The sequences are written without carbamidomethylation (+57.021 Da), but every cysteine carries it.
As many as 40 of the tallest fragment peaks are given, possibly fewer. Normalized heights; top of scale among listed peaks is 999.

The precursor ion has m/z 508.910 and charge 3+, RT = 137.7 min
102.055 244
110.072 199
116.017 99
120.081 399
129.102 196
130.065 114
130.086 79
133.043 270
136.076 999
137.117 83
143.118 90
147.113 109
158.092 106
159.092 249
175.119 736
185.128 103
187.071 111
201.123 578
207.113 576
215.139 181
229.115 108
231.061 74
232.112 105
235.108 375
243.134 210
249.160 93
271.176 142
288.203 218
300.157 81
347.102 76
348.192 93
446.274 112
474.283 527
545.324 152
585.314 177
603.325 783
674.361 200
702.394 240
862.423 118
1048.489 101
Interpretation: AYLEGECVEWLR
P(correct): 0.99
Modified residues: only the fixed ones | Molecular formula: C68H101N17O21S | Matched intensity: 70% | From protein: HLA class I histocompatibility antigen, B alpha chain (HLA-B, P01889) | Taxon: Homo sapiens | Observed mass: 1523.708 Da
Labelled peaks: immonium E at 102.055; immonium C(cam) at 133.043; immonium Y at 136.076; y1-17 at 158.092; immonium W at 159.092; y1 at 175.119; EG internal at 187.071; a2 at 207.113; LE-28 internal at 215.139; b2 at 235.108; LE internal at 243.134; y2-17 at 271.176; y2 at 288.203; LEG internal at 300.157; GEC internal at 347.102; b3 at 348.192; y3 at 474.283; y4-18 at 585.314; y4 at 603.325; y5 at 702.394; y6 at 862.423; y8 at 1048.489

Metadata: Organism: Homo sapiens. Sample details: material: breast tumour tissue (FFPE) spiked with super-SILAC mix. Digestion protease: trypsin. Spectra were acquired by HCD fragmentation.